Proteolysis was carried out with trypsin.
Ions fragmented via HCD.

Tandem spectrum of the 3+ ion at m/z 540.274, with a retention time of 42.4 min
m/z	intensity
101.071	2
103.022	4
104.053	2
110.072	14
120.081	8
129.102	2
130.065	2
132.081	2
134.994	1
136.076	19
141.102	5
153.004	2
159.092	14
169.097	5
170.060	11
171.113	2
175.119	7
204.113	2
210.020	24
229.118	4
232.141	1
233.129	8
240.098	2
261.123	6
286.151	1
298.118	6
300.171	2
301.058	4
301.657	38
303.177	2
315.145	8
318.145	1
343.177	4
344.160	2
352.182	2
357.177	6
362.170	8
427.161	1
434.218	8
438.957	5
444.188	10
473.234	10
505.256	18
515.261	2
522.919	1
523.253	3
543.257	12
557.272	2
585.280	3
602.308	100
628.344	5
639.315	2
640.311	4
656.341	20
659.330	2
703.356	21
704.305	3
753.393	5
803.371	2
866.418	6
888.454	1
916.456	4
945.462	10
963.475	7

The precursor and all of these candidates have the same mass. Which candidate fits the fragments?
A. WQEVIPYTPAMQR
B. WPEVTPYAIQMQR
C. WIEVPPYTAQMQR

WQEVIPYTPAMQR (A). b and y ions that find a matching peak: 16 for A, 3 for B and 4 for C.

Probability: 99%
Assignments: 101.071 immonium Q; 104.053 immonium M; 136.076 immonium Y; 141.102 internal-PA-CO; 159.092 immonium W; 169.097 internal-PA; 175.119 y1; 229.118 internal-EV; 233.129 internal-PY-CO; 261.123 internal-PY; 286.151 y2-NH3; 298.118 b2-NH3; 301.657 y5^2+; 303.177 y2; 315.145 b2; 343.177 y6-H2O^2+; 344.160 internal-PYT-H2O; 352.182 y6^2+; 357.177 internal-QEV; 362.170 internal-PYT; 427.161 b3-NH3; 434.218 y3; 444.188 b3; 473.234 y8-H2O^2+; 505.256 y4; 515.261 a4; 543.257 b4; 585.280 y5-NH3; 602.308 y5; 628.344 a5; 639.315 b5-NH3; 656.341 b5; 703.356 y6; 753.393 b6; 866.418 y7; 916.456 b7; 945.462 y8-H2O; 963.475 y8